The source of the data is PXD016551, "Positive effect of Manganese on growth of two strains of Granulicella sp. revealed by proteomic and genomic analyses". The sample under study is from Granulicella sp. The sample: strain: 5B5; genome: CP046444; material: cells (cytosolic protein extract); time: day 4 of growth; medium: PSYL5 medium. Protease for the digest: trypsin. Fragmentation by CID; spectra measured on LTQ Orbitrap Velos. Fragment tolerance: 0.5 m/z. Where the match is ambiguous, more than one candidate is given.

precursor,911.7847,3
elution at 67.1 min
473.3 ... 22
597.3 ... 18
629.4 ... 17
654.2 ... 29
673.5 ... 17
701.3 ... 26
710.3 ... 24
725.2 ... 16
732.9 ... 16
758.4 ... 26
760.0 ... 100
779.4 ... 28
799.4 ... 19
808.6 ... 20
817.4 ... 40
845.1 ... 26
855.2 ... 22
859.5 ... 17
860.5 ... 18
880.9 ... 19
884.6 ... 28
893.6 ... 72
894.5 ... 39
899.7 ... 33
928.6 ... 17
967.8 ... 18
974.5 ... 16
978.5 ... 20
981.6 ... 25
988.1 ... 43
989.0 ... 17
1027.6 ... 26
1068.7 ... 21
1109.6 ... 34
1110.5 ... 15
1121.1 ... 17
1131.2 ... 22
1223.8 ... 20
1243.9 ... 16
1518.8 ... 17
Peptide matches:
  NM[Oxidation]ITGAAQM[Oxidation]DGAILVVAATDGPMPQTK (toss-up, 60%)
  other (toss-up, 40%)
Explained peaks: 473.3 = y4, 597.3 = b12^2, 654.2 = b13^2, 701.3 = y6, 710.3 = b14^2, 758.4 = y7, 760.0 = b15^2, 845.1 = b17^2, 880.9 = b18^2, 974.5 = y9, 988.1 = b20^2, 1027.6 = y10-H2O, 1131.2 = b23^2, 1243.9 = b25^2, 1518.8 = b15